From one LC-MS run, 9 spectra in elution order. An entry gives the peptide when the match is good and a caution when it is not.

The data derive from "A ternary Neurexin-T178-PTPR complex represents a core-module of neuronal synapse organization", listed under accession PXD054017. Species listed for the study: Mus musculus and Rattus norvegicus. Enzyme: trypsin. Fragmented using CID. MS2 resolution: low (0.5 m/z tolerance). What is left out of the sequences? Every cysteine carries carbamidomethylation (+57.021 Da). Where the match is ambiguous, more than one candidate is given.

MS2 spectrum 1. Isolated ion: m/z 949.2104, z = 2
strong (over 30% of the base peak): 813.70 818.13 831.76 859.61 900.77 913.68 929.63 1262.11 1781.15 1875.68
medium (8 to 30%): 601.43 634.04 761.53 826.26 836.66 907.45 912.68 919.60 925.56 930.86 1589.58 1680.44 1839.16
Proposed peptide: unidentified

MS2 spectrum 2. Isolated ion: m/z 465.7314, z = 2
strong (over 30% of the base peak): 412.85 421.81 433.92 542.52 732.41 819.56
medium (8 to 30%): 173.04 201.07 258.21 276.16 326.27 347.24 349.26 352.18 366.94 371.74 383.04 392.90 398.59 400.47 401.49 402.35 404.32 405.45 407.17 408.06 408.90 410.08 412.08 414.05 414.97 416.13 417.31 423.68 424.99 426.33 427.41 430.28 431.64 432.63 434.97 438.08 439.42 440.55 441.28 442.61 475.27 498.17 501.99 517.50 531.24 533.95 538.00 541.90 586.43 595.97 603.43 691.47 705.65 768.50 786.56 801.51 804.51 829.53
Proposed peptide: no reliable match

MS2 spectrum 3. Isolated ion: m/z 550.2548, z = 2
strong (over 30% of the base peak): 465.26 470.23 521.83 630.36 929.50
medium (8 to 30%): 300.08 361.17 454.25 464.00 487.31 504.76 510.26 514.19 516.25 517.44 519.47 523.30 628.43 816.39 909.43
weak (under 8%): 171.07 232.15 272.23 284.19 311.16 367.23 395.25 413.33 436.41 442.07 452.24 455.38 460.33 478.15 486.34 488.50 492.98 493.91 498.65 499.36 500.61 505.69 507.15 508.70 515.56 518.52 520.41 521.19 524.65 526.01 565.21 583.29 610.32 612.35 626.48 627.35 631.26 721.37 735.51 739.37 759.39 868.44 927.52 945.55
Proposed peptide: none found

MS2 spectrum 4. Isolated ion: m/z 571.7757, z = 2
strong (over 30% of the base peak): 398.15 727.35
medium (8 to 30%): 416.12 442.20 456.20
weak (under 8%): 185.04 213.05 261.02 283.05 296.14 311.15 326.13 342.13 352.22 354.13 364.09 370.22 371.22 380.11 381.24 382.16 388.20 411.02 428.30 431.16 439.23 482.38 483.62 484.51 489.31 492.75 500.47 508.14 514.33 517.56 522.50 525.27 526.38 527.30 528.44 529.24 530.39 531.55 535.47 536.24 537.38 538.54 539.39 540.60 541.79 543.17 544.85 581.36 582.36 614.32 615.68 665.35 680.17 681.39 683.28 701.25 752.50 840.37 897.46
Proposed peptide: unknown

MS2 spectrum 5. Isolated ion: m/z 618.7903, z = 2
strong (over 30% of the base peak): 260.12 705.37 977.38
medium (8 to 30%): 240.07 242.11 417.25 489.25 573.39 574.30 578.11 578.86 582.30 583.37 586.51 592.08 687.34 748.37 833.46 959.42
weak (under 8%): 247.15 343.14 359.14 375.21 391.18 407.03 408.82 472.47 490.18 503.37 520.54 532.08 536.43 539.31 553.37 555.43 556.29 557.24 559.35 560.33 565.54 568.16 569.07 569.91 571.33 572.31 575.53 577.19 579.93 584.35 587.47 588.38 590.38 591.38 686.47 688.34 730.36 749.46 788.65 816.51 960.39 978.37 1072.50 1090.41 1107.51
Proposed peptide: (-17.03)-QYEKSENDLK (prob. 85%)
Fragment annotation: 242.11 is y2-18; 247.15 is a2; 260.12 is y2; 375.21 is y3; 417.25 is y7(2+); 489.25 is y4; 490.18 is y4 M+1; 687.34 is y6-18; 705.37 is y6; 730.36 is b6-18; 748.37 is b6; 749.46 is b6 M+1; 816.51 is y7-17; 833.46 is y7; 959.42 is b8-18; 977.38 is b8; 978.37 is b8 M+1; 1072.50 is b9-18; 1090.41 is b9; 1107.51 is y9-18

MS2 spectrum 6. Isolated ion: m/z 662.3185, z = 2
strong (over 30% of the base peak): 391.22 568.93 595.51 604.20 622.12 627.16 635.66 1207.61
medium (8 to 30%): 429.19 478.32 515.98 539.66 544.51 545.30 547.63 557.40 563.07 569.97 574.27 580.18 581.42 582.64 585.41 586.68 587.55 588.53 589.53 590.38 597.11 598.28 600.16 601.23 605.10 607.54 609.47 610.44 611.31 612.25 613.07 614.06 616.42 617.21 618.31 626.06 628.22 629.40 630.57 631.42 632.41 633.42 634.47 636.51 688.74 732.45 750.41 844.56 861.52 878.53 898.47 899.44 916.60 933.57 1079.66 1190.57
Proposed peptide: no confident match

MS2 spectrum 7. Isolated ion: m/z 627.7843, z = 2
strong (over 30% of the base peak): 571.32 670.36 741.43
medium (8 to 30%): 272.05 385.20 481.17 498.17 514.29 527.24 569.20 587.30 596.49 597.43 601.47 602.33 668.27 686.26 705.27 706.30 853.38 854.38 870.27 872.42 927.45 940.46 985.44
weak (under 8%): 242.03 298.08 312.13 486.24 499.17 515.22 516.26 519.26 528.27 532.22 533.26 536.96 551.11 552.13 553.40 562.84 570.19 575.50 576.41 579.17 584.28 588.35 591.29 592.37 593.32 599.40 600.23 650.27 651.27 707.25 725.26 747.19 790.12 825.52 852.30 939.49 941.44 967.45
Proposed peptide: not identified

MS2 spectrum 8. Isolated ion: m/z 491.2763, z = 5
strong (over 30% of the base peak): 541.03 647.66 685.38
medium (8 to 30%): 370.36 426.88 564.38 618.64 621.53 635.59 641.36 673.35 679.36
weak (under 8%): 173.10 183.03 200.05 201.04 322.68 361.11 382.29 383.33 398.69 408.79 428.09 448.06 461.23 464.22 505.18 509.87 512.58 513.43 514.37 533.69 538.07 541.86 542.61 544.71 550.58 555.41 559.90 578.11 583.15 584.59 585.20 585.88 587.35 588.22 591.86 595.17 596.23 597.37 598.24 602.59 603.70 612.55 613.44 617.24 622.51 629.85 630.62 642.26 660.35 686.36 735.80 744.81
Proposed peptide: AQSLLSTDREASIDILHSIVKR (prob. 95%)
Fragment annotation: 200.05 is b2; 370.36 is y6(2+); 426.88 is y7(2+); 541.03 is y9(2+); 618.64 is y16(3+); 621.53 is b12-18(2+); 641.36 is y11(2+) or y17-18(3+); 647.66 is y17(3+); 673.35 is a7; 685.38 is y18(3+)

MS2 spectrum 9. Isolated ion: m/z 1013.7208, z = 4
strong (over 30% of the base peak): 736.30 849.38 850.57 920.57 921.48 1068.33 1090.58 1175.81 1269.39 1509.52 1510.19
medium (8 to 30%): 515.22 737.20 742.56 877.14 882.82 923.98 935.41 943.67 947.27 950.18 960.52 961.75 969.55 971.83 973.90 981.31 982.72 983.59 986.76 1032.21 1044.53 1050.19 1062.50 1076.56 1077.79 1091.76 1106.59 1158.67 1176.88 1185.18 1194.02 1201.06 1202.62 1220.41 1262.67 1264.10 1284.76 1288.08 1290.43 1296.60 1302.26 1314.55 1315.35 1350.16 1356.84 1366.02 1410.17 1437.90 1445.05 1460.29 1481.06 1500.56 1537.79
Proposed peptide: none found